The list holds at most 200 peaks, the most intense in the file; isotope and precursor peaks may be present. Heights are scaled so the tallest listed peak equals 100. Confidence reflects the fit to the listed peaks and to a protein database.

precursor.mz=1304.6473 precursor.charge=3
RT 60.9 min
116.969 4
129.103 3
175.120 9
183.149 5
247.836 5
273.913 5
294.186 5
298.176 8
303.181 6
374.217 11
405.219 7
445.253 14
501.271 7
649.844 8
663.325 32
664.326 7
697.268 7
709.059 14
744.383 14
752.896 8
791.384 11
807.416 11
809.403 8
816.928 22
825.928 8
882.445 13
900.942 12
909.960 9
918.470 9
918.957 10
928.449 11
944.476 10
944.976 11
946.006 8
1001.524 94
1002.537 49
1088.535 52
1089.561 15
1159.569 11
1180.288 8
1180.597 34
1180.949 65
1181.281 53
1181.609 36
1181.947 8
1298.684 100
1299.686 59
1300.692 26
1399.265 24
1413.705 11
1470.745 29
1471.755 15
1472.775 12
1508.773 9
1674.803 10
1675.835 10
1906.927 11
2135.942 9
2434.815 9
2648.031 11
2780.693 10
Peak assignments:
mz,ion
175.120,y1
303.181,y2
374.217,y3
445.253,y4
663.325,y6
791.384,y7
1001.524,y9
501.271,y9++
1088.535,y10
1298.684,y12
649.844,y12++
1413.705,y13
1470.745,y14
809.403,y15++
1674.803,y16
1906.927,y18
807.416,b7
752.896,b13++
816.928,b14++
882.445,b15++
1159.569,b10-NH3
744.383,b13-NH3++
944.476,b17-H2O++
298.176,int. PLS
664.326,y6 13C
944.976,b17-H2O++ 13C
1299.686,y12 13C
1300.692,y12 13C2
1471.755,y14 13C
Sequence: QTIAHQQQQLTNLQMAAVTMGFGDPLSPLQSMAAQR isolated at M+1
Match probability: 85%
Close rivals: none close
Modifications: none; Calculated monoisotopic mass: 3909.9288 Da

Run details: Sample from Homo sapiens. Protease: trypsin. The fragmentation method was HCD.